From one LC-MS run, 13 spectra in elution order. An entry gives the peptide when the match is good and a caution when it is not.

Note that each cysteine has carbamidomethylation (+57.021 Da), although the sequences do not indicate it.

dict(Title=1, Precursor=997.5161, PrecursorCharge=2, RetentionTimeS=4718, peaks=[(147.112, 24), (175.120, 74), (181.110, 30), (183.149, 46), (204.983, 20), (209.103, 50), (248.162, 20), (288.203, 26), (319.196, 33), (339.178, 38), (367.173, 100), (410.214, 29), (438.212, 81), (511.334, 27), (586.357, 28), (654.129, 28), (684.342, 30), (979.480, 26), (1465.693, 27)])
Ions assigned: 147.112 y1; 248.162 y2; 319.196 y3; 586.357 y6; 367.173 b4; 438.212 b5; 511.334 y5-H2O; 684.342 y17-H2O++; 339.178 a4; 410.214 a5; 181.110 internal-AH-CO; 209.103 internal-AH
Putative peptide: SAAHALGTGAN[Deamidated]GGGGGGLGPIATK selected as M+1
Match probability: 0.75
Close rivals: SAAHALGTGANGGGGGGLGPIATK selected as M+2, 0.15
A deamidated peptide is hard to tell from a heavier isotope of the unmodified one.

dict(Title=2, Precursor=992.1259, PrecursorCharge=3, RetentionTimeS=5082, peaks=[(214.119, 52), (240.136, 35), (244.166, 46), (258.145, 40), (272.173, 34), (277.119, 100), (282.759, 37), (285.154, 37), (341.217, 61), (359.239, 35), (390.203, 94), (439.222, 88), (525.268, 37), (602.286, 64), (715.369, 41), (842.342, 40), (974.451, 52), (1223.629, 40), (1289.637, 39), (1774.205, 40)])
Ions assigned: 214.119 b3; 285.154 b4
Putative peptide: AAAAAAAAAEGAADADAGGHDAASDLASGPPSHR selected as M+3
Match probability: 0.25

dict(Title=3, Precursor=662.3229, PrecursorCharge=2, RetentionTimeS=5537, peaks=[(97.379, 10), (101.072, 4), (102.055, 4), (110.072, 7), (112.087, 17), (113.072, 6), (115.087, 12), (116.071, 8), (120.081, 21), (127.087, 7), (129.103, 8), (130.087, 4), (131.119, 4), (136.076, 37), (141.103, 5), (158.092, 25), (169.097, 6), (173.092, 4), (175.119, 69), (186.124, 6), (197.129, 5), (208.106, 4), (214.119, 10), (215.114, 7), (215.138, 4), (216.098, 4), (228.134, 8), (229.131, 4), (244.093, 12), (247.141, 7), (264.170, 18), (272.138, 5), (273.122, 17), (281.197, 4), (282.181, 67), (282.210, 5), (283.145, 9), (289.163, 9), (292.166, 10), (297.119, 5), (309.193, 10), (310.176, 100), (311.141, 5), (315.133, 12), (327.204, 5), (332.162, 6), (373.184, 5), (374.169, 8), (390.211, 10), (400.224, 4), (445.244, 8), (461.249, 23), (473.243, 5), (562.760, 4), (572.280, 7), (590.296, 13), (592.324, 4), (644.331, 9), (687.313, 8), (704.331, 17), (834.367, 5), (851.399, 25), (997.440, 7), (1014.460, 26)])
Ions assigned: 175.119 y1; 289.163 y3; 390.211 y4; 461.249 y5; 590.296 y6; 704.331 y7; 851.399 y8; 1014.460 y9; 310.176 b3; 473.243 b4; 158.092 y1-NH3; 215.114 y2-NH3; 272.138 y3-NH3; 373.184 y4-NH3; 572.280 y6-H2O; 687.313 y7-NH3; 834.367 y8-NH3; 997.440 y9-NH3; 292.166 b3-H2O; 282.181 a3; 445.244 a4; 173.092 internal-AT; 216.098 internal-TGG; 244.093 internal-NE; 283.145 internal-YF-CO; 297.119 internal-NEA-H2O; 311.141 internal-YF; 315.133 internal-NEA; 102.055 immonium E; 112.087 immonium R-NH3; 120.081 immonium F; 136.076 immonium Y
Putative peptide: IN[Ammonia-loss]VYFNEATGGR
Match probability: 0.55

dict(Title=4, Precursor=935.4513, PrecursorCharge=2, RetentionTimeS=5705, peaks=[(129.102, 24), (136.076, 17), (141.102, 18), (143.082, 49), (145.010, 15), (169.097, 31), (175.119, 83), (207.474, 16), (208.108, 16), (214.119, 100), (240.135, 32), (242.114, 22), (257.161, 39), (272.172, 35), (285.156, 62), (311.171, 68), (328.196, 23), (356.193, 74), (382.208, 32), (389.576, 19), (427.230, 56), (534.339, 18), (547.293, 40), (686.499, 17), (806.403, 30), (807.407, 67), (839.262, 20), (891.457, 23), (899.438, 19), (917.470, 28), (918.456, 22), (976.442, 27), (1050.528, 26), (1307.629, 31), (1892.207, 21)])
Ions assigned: 175.119 y1; 143.082 b2; 214.119 b3; 285.156 b4; 356.193 b5; 427.230 b6; 1050.528 y10-CH4SO; 1307.629 y13-CH4SO; 257.161 a4; 328.196 a5
Putative peptide: AAAAAAAAADTSVTDAAFM[Oxidation]R selected as M+1
Match probability: 0.70

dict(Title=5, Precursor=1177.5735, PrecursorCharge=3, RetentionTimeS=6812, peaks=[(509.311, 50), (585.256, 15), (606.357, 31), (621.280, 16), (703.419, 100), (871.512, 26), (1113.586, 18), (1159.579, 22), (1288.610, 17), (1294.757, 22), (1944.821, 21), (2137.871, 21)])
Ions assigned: 509.311 y5; 606.357 y6; 703.419 y7; 871.512 y9; 1294.757 y14; 585.256 b6
Putative peptide: AM[Oxidation]HAASPPPAEEAEEEEAAAAASPAIAAPAPPPPAPK selected as M+2
Match probability: 0.60

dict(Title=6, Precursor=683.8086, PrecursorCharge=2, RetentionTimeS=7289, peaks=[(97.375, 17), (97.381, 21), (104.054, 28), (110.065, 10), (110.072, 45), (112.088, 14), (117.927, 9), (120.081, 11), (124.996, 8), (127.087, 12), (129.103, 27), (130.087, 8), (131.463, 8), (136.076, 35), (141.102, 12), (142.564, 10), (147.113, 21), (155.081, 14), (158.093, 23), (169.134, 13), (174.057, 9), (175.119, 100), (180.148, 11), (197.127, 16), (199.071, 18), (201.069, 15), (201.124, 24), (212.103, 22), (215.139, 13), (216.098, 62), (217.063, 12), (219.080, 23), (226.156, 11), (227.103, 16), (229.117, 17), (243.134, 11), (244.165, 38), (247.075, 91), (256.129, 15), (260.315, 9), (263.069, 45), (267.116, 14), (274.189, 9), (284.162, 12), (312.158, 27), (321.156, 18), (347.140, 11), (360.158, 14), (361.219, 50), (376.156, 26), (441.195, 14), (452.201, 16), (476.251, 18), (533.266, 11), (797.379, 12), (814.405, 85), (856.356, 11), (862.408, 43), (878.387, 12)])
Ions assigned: 175.119 y1; 274.189 y2; 361.219 y3; 476.251 y4; 862.408 y8; 263.069 b2; 376.156 b3; 158.093 y1-NH3; 199.071 b2-CH4SO; 312.158 b3-CH4SO; 441.195 b4-CH4SO; 256.129 internal-PGT; 104.054 immonium M; 112.088 immonium R-NH3
Putative peptide: M[Oxidation]DLEPGTMDSVR
Match probability: 0.98
Formula: C54H91N15O22S2

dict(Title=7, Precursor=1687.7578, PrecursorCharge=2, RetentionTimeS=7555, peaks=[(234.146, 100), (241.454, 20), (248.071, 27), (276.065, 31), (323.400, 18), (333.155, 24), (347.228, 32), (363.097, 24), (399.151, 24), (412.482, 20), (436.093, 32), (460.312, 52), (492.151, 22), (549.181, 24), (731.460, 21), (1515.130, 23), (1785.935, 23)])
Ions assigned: 234.146 y2; 347.228 y3; 460.312 y4; 731.460 y7; 399.151 b4-H2O; 248.071 internal-SC; 276.065 internal-CD; 333.155 internal-QGF; 363.097 internal-SCD; 436.093 internal-CDC; 549.181 internal-CDCL
Putative peptide: EAESCDCLQGFQVCHSLGGGTGSGM[Oxidation]GTLLISK selected as M+2
Match probability: 0.50

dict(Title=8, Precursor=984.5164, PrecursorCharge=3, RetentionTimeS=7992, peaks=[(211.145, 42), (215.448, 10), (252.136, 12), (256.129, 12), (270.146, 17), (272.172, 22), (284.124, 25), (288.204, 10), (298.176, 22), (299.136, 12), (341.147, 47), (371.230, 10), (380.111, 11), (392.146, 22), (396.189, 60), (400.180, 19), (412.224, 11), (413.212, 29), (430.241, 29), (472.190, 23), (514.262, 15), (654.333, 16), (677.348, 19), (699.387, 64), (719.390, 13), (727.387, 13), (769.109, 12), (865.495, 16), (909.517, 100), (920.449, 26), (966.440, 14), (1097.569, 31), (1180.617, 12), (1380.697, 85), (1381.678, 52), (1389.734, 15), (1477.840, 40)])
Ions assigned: 430.241 y4; 699.387 y7; 909.517 y9; 1097.569 y11; 1380.697 y14; 413.212 y4-NH3; 514.262 y5-NH3; 252.136 internal-PAT-H2O; 256.129 internal-PSA; 270.146 internal-PAT; 284.124 internal-PGE; 298.176 internal-PIS; 341.147 internal-PGEG; 472.190 internal-PGEGM
Putative peptide: VPISDIM[Oxidation]RPGSSLTVPGEGMPLPATPSAR selected as M+2
Match probability: 0.60

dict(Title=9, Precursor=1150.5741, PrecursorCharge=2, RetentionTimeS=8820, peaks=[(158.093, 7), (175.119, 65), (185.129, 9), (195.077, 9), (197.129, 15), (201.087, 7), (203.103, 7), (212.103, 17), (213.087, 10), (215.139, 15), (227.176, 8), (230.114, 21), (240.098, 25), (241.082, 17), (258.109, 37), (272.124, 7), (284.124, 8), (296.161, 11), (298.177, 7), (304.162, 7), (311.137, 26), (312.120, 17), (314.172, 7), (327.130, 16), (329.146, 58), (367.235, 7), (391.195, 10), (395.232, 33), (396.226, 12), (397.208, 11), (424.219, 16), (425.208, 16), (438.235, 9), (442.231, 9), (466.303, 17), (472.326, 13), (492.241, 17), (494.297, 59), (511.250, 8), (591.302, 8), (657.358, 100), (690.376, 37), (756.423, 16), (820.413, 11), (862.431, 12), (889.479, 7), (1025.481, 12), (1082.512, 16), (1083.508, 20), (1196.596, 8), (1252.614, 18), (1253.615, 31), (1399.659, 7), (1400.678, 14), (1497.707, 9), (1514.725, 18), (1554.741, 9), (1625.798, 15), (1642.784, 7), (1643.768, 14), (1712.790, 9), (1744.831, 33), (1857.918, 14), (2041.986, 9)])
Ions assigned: 175.119 y1; 304.162 y2; 391.195 y3; 492.241 y4; 591.302 y5; 690.376 y6; 862.431 y8; 1025.481 y9; 1082.512 y10; 1252.614 y12; 1399.659 y13; 1514.725 y14; 1643.768 y15; 1744.831 y16; 1857.918 y17; 2041.986 y19; 258.109 b2; 329.146 b3; 442.231 b4; 158.093 y1-NH3; 1497.707 y14-NH3; 240.098 b2-H2O; 241.082 b2-NH3; 311.137 b3-H2O; 312.120 b3-NH3; 424.219 b4-H2O; 425.208 b4-NH3; 230.114 a2; 185.129 internal-AL; 197.129 internal-LT-H2O; 201.087 internal-EA; 215.139 internal-LT; 227.176 internal-LL; 272.124 internal-GDV; 296.161 internal-EAL-H2O; 314.172 internal-EAL; 1083.508 y10 M+1; 1253.615 y12 M+1
Putative peptide: QEALLTEN[Deamidated]FGLGYGDVVTSER selected as M+1
Match probability: 0.90
Formula: C100H155N25O37

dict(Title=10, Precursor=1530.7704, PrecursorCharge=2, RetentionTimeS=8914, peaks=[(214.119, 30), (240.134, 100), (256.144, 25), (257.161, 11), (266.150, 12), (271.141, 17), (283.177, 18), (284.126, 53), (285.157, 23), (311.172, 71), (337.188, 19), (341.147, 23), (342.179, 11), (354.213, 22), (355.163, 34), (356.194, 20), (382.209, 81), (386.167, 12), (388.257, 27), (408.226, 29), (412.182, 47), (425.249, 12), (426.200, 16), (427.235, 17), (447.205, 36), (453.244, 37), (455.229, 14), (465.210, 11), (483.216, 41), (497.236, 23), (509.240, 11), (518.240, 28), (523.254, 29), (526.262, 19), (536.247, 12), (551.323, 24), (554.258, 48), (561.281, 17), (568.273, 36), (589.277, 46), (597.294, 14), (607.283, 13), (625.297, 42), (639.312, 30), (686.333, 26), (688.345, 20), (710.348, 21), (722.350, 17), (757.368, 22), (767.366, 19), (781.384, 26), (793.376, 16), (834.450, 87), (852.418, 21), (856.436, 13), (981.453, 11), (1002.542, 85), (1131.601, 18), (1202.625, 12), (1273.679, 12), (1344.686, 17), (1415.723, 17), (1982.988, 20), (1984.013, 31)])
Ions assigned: 388.257 y4; 551.323 y5; 834.450 y7; 1002.542 y9; 1131.601 y10; 1202.625 y11; 1273.679 y12; 1344.686 y13; 1415.723 y14; 1982.988 y21; 214.119 b3; 311.172 b4; 382.209 b5; 453.244 b6; 793.376 b10; 283.177 a4; 354.213 a5; 425.249 a6; 240.134 internal-AAP; 266.150 internal-PAP; 271.141 internal-GAAA; 284.126 internal-PAD; 285.157 internal-AAAA; 337.188 internal-PAAP; 341.147 internal-PADG; 355.163 internal-APAD; 408.226 internal-PAAPA; 412.182 internal-PADGA; 426.200 internal-PDAAA; 447.205 internal-PWY; 497.236 internal-PDAAAA; 518.240 internal-APWY; 523.254 internal-PAAPAD; 589.277 internal-PWYAA; 686.333 internal-PAPWYA; 688.345 internal-PWYAAV
Putative peptide: AAAPAAPADGAAAAPDAAAAAAAAAEPAPWYAAVK selected as M+1
Match probability: 0.90
Formula: C137H207N37O43

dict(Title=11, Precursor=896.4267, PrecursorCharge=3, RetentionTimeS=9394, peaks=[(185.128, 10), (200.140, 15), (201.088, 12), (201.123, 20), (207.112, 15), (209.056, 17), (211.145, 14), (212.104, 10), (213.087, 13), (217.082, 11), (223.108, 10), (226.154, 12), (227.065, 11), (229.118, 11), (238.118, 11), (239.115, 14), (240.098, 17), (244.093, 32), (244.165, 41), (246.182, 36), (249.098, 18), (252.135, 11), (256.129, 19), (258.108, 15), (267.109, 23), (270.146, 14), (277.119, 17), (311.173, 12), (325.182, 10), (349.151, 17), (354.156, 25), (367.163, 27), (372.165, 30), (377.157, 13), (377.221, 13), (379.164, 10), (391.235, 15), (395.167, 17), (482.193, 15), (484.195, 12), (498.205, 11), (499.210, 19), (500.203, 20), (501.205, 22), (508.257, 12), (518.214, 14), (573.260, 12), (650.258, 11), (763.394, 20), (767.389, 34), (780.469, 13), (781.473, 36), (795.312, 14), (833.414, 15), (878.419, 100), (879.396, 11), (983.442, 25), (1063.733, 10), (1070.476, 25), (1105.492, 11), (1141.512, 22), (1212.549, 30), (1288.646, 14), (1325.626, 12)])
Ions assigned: 983.442 y13; 1070.476 y14; 1141.512 y15; 1212.549 y16; 1325.626 y17; 244.093 b2; 227.065 b2-NH3
Putative peptide: DQQETDLMLSSLLAASSGGGGGGGAGHGR selected as M+1
Match probability: 0.60

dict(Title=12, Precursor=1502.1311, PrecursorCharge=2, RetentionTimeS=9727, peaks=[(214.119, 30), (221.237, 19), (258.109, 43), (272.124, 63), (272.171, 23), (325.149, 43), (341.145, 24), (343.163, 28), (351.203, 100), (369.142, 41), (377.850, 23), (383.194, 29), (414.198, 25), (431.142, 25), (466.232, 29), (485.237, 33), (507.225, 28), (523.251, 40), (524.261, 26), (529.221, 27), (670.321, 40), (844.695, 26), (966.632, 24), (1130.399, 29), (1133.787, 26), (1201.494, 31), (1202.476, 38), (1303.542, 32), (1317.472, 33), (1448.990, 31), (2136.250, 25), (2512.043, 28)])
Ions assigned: 351.203 y3; 466.232 y4; 523.251 y5; 670.321 y6; 431.142 b4; 214.119 internal-AAA; 258.109 internal-DAA; 272.124 internal-AAE; 343.163 internal-AAAE
Putative peptide: GEEDAAAEAAAEAAEVTVDADDDDFGDFGK selected as M+2
Match probability: 0.60

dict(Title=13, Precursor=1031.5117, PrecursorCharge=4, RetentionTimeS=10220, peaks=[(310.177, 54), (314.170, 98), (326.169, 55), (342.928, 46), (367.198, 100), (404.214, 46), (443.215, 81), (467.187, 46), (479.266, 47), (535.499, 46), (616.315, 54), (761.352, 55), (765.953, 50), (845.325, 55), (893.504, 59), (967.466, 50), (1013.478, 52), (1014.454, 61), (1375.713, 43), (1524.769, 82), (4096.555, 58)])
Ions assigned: 310.177 y2; 367.198 y3; 893.504 y8; 314.170 b3; 443.215 b4
Putative peptide: ALEEIGAGDQGHMFGYATDETPELM[Oxidation]PLTHVLATQLGYK selected as M+3
Match probability: 0.35
Close rivals: ALEEIGAGDQGHM[Oxidation]FGYATDETPELMPLTHVLATQLGYK selected as M+3, 0.20
The peaks do not settle the modification site.

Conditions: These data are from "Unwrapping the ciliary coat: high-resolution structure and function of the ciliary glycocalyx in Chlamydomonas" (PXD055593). Species sampled: Chlamydomonas reinhardtii. The study characterises the ciliary glycocalyx of Chlamydomonas reinhardtii, whose main component is the mucin-like glycoprotein FMG1B, using cryo-EM, cryo-ET and proteomics, and compares wild type with fmg1b and fmg1a-fmg1b mutants. The runs deposited here are in-source CID LC-MS/MS analyses of isolated cilia from the wild-type strain, used to identify N-glycosites of FMG1B. Recorded for this sample: strain: M32; genotype: wild type; material: isolated cilia. The proteins underwent trypsin digestion. Instrument: Q Exactive HF (fragmentation by HCD).